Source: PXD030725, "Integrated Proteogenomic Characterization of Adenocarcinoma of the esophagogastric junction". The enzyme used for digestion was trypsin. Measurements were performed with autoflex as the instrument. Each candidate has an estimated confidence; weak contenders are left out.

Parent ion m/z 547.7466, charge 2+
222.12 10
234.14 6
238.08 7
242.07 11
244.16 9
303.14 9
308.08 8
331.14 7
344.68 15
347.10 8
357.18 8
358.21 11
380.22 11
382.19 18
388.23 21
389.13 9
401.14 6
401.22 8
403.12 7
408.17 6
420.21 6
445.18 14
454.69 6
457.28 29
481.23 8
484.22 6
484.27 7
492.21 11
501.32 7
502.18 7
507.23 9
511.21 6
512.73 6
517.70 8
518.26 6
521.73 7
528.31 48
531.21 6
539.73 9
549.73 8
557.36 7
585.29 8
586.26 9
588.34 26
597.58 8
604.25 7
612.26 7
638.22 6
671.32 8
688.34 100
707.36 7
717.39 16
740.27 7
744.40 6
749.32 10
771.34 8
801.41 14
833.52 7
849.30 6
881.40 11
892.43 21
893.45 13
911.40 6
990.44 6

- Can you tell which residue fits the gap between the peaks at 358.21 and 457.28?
  The step is 99.07; valine (V) has residue mass 99.07 and matches it.

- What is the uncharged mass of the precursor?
  1093.479 Da, from (m/z − 1.00728) × 2.

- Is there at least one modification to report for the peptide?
  Yes, the peptide has carbamidomethylation on C5.

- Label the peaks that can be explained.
  688.34 = y6, 528.31 = y5, 457.28 = y4, 892.43 = y8, 344.68 = y6^2+, 242.07 = b3-H2O, 358.21 = y3, 244.16 = y2, 481.23 = y9-H2O^2+, 671.32 = y6-NH3, 638.22 = b6

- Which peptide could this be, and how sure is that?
  DSGFC(cam)AVNPK [99%]